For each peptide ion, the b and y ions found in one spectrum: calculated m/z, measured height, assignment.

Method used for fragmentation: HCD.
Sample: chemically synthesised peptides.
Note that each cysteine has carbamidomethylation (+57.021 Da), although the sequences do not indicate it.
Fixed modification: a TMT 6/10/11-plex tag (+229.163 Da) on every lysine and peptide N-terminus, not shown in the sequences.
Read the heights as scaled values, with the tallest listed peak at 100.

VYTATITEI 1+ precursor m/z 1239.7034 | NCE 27
```text
  329.239;28.0 [b(1)]
  492.302;30.0 [b(2)]
  593.350;30.0 [b(3)]
  664.387;46.0 [b(4)]
  765.434;89.0 [b(5)]
  878.518;100.0 [b(6)]
  911.472;5.0 [y(8)]
  979.566;53.0 [b(7)]
  1108.609;57.0 [b(8)]
```

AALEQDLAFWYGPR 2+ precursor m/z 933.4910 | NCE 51
```text
  175.119;20.0 [y(1)]
  272.172;8.0 [y(2)]
  301.207;100.0 [b(1)]
  329.193;10.0 [y(3)]
  372.244;74.0 [b(2)]
  485.328;41.0 [b(3)]
  492.257;6.0 [y(4)]
  614.371;30.0 [b(4)]
  678.336;3.0 [y(5)]
  742.430;6.0 [b(5)]
  857.457;55.0 [b(6)]
  970.541;5.0 [b(7)]
  1009.525;3.0 [y(8)]
  1041.578;2.0 [b(8)]
```

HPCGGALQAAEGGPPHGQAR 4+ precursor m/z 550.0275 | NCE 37
```text
  175.119;8.0 [y(1)]
  184.118;2.0 [b(1) 2+]
  246.156;5.0 [y(2)]
  284.651;12.0 [y(5) 2+]
  312.660;10.0 [b(3) 2+]
  333.178;11.0 [y(6) 2+]
  341.171;10.0 [b(4) 2+]
  367.229;94.0 [b(1)]
  369.681;79.0 [b(5) 2+]
  374.215;4.0 [y(3)]
  381.704;56.0 [y(7) 2+]
  405.200;100.0 [b(6) 2+]
  410.215;15.0 [y(8) 2+]
  431.236;32.0 [y(4)]
  438.725;37.0 [y(9) 2+]
  461.742;27.0 [b(7) 2+]
  464.282;2.0 [b(2)]
  503.247;19.0 [y(10) 2+]
  525.266;2.0 [y(17) 3+]
  525.771;40.0 [b(8) 2+]
  538.765;25.0 [y(11) 2+]
  561.290;22.0 [b(9) 2+]
  568.295;18.0 [y(5)]
  574.284;26.0 [y(12) 2+]
  596.808;3.0 [b(10) 2+]
  610.960;3.0 [y(19) 3+]
  624.313;3.0 [b(3)]
  638.313;4.0 [y(13) 2+]
  661.330;1.0 [b(11) 2+]
  665.348;48.0 [y(6)]
  681.334;3.0 [b(4)]
  694.855;3.0 [y(14) 2+]
  738.355;10.0 [b(5)]
  762.401;26.0 [y(7)]
  787.395;2.0 [y(17) 2+]
  809.393;30.0 [b(6)]
  819.422;12.0 [y(8)]
  867.410;2.0 [y(18) 2+]
  876.443;30.0 [y(9)]
  922.477;13.0 [b(7)]
  1005.486;12.0 [y(10)]
  1050.535;2.0 [b(8)]
  1076.523;8.0 [y(11)]
  1147.560;6.0 [y(12)]
```

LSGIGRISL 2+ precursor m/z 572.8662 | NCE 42
```text
  132.102;17.0 [y(1)]
  219.134;43.0 [y(2)]
  332.218;2.0 [y(3)]
  343.254;45.0 [b(1)]
  407.261;100.0 [b(6) 2+]
  430.286;21.0 [b(2)]
  463.803;8.0 [b(7) 2+]
  487.308;73.0 [b(3)]
  488.319;13.0 [y(4)]
  507.319;27.0 [b(8) 2+]
  545.341;11.0 [y(5)]
  600.392;65.0 [b(4)]
  657.413;30.0 [b(5)]
  658.425;12.0 [y(6)]
  715.446;13.0 [y(7)]
  802.478;57.0 [y(8)]
  813.514;2.0 [b(6)]
```

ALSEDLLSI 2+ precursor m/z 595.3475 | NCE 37
```text
  132.102;8.0 [y(1)]
  219.134;26.0 [y(2)]
  301.207;4.0 [b(1)]
  414.291;8.0 [b(2)]
  501.323;6.0 [b(3)]
  630.366;8.0 [b(4)]
  745.393;100.0 [b(5)]
  858.477;49.0 [b(6)]
  971.561;6.0 [b(7)]
```

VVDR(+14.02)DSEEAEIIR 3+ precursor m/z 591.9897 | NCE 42
```text
  175.119;100.0 [y(1)]
  288.203;11.0 [y(2)]
  329.239;77.0 [b(1)]
  357.229;8.0 [b(4) 2+]
  401.287;23.0 [y(3)]
  414.742;18.0 [b(5) 2+]
  428.307;17.0 [b(2)]
  458.258;2.0 [b(6) 2+]
  522.780;10.0 [b(7) 2+]
  530.330;20.0 [y(4)]
  543.334;30.0 [b(3)]
  587.301;24.0 [b(8) 2+]
  601.367;28.0 [y(5)]
  616.318;33.0 [y(10) 2+]
  622.820;20.0 [b(9) 2+]
  673.831;2.0 [y(11) 2+]
  687.341;63.0 [b(10) 2+]
  723.365;28.0 [y(12) 2+]
  730.409;17.0 [y(6)]
  743.883;9.0 [b(11) 2+]
  800.425;15.0 [b(12) 2+]
  859.452;6.0 [y(7)]
  946.484;9.0 [y(8)]
  1061.511;7.0 [y(9)]
  1173.595;1.0 [b(8)]
  1231.628;3.0 [y(10)]
  1244.632;2.0 [b(9)]
  1373.675;6.0 [b(10)]
  1445.723;2.0 [y(12)]
```

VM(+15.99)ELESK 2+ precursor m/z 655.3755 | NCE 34
```text
  329.239;100.0 [b(1)]
  376.276;57.0 [y(1)]
  463.308;61.0 [y(2)]
  476.274;12.0 [b(2)]
  592.350;43.0 [y(3)]
  605.317;20.0 [b(3)]
  705.434;39.0 [y(4)]
  718.401;16.0 [b(4)]
  834.477;26.0 [y(5)]
  847.443;18.0 [b(5)]
  981.512;16.0 [y(6)]
```

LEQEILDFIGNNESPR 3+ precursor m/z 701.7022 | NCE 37
```text
  175.119;5.0 [y(1)]
  272.172;13.0 [y(2)]
  343.254;7.0 [b(1)]
  359.204;15.0 [y(3)]
  443.723;1.0 [y(8) 2+]
  472.297;15.0 [b(2)]
  488.246;5.0 [y(4)]
  600.355;22.0 [b(3)]
  602.289;6.0 [y(5)]
  716.332;12.0 [y(6)]
  729.398;100.0 [b(4)]
  773.354;93.0 [y(7)]
  842.482;44.0 [b(5)]
  886.438;26.0 [y(8)]
  955.566;8.0 [b(6)]
  1033.506;15.0 [y(9)]
  1070.593;58.0 [b(7)]
  1148.533;19.0 [y(10)]
  1217.661;10.0 [b(8)]
  1261.617;7.0 [y(11)]
```

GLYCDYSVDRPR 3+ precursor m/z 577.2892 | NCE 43
```text
  175.119;46.0 [y(1)]
  214.640;50.0 [y(3) 2+]
  272.172;61.0 [y(2)]
  287.192;34.0 [b(1)]
  321.688;3.0 [y(5) 2+]
  365.204;6.0 [y(6) 2+]
  400.276;100.0 [b(2)]
  428.273;26.0 [y(3)]
  446.735;39.0 [y(7) 2+]
  543.300;7.0 [y(4)]
  563.339;59.0 [b(3)]
  584.264;2.0 [y(9) 2+]
  642.368;5.0 [y(5)]
  723.370;10.0 [b(4)]
  729.400;10.0 [y(6)]
  838.397;65.0 [b(5)]
  892.464;4.0 [y(7)]
  1001.460;5.0 [b(6)]
  1167.521;2.0 [y(9)]
  1302.587;3.0 [b(9)]
```

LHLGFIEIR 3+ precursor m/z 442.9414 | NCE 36
```text
  175.119;21.0 [y(1)]
  240.660;24.0 [b(2) 2+]
  288.203;43.0 [y(2)]
  297.202;6.0 [b(3) 2+]
  325.713;21.0 [b(4) 2+]
  339.203;1.0 [y(5) 2+]
  343.254;78.0 [b(1)]
  399.247;5.0 [b(5) 2+]
  417.246;18.0 [y(3)]
  480.313;100.0 [b(2)]
  530.330;21.0 [y(4)]
  593.397;4.0 [b(3)]
  650.419;10.0 [b(4)]
  677.398;15.0 [y(5)]
  734.420;58.0 [y(6)]
  797.487;3.0 [b(5)]
  847.504;7.0 [y(7)]
```